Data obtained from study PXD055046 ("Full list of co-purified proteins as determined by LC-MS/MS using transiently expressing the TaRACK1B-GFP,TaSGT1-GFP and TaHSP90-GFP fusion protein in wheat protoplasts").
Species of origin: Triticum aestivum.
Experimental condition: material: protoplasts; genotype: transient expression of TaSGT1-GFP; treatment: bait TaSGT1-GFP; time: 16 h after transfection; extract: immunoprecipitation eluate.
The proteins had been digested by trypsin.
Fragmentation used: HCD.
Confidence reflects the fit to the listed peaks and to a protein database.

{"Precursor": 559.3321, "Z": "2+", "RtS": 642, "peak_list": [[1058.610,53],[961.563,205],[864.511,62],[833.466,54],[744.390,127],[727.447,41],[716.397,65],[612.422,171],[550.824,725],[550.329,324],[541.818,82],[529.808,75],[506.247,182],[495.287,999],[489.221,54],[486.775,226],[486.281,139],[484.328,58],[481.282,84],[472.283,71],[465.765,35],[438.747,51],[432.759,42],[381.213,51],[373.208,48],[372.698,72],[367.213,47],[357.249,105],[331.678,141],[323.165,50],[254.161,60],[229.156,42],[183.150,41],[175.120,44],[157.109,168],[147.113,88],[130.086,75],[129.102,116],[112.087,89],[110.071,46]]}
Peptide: RPHDRVPLK
Match confidence: 99%
Runners-up: n/a
PTMs: none; Molecular formula: C49H84N18O12; Bond coverage: 7 of 8; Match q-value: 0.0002
Identified fragments:
immonium H 110.07
immonium R-NH3 112.09
y1-H2O 129.10
y1-NH3 130.09
y1 147.11
b2 254.16
b5-NH3++ 323.17
b5++ 331.68
y3 357.25
b6-NH3++ 372.70
b3-H2O 373.21
b6++ 381.21
y7++ 432.76
y8-H2O++ 472.28
y8++ 481.28
b8++ 486.28
b4-NH3 489.22
b4 506.25
precursor-H2O++ 550.33
precursor-NH3++ 550.82
y5 612.42
y6 727.45
b6-NH3 744.39
y7 864.51
y8 961.56